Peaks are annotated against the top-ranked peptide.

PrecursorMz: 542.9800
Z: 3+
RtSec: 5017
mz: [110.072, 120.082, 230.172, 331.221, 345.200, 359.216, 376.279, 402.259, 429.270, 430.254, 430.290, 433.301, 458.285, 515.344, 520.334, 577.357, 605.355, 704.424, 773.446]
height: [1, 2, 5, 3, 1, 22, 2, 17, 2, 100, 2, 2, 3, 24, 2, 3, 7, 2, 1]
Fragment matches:
m/z 605.355: b3
m/z 230.172: cleaved tag
m/z 577.357: y4
m/z 458.285: b2
m/z 704.424: b4
m/z 433.301: y2
m/z 520.334: y3
m/z 430.290: a2
m/z 376.279: y1
m/z 120.082: imm(F)
m/z 773.446: b5-H2O
m/z 345.200: b1
Sequence: (tmt)-DLFVSTGTGSGK(tmt)
Estimated confidence: high, 90%
Modified residues: a TMT 6/10/11-plex tag on the N-terminus and a TMT 6/10/11-plex tag on K12 | Molecular formula: C66[13C]8H121N15[15N]2O23 | Calculated mass: 1625.9030 Da | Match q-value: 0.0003 | Taxon: Desulfitobacterium hafniense | Observed mass: 1625.918 Da

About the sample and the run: Sample source (organism): Desulfitobacterium hafniense DCB-2. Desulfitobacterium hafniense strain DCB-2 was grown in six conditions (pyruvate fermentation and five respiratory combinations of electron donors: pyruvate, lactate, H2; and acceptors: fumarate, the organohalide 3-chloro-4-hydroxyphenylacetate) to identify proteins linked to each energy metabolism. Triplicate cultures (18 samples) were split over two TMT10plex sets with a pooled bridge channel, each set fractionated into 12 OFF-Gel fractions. Conditions of this sample: strain: DCB-2; material: cells; extract: OFF-Gel peptide fraction; fraction: 05. Proteins were digested with trypsin. Fragmentation by HCD; spectra measured on Orbitrap Fusion Lumos.